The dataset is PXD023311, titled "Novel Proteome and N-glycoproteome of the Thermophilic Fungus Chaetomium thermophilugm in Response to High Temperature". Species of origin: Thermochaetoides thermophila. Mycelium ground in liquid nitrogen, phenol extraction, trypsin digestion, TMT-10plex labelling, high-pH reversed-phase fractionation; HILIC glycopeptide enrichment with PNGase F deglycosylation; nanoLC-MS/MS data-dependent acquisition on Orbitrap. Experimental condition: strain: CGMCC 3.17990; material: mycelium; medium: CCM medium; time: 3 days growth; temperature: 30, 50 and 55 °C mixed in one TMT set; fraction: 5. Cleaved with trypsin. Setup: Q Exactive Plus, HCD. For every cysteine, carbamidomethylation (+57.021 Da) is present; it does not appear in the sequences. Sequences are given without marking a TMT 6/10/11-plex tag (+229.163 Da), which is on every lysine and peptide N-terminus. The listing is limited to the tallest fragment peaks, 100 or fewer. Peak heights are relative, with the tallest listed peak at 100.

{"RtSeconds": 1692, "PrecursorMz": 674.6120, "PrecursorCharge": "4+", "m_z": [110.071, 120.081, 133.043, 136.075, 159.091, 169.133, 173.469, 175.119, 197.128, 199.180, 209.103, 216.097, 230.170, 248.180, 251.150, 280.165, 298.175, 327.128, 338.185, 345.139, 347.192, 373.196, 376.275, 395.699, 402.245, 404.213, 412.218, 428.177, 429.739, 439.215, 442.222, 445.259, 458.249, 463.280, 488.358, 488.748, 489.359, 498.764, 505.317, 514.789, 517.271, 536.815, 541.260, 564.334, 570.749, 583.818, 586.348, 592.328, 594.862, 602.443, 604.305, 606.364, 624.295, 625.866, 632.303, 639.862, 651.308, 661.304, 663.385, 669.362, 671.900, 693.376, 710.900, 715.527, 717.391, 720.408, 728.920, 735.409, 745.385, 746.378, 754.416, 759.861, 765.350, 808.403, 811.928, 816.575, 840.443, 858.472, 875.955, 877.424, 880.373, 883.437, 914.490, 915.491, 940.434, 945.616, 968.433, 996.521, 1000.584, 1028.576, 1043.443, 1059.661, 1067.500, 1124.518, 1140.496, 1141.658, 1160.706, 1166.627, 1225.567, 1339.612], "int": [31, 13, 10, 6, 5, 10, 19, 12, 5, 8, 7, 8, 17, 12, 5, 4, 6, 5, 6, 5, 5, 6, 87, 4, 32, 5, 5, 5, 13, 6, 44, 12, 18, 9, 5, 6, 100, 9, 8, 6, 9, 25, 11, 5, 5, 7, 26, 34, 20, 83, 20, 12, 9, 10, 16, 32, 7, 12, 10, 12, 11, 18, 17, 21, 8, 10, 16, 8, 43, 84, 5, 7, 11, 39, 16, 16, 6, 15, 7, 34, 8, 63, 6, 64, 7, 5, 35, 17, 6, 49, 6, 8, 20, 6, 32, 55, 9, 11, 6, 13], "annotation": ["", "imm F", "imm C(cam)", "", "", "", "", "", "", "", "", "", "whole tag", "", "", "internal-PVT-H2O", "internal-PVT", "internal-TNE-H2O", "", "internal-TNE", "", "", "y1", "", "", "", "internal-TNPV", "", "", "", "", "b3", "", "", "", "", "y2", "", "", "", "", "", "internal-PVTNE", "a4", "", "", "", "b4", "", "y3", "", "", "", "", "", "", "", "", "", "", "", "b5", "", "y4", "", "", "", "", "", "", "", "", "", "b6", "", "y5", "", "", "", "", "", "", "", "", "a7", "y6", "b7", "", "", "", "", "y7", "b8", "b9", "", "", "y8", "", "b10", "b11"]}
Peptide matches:
  GGTFTDCVGTNPVTNETIILK	0.99
Calculated mass: 2694.4304 Da
Explained intensity: 34%
Bond coverage: 17 of 20
Organism: Chaetomium thermophilum
Neutral mass: 2694.419 Da
Order not shown by the fragments: G1-T3, P12-V13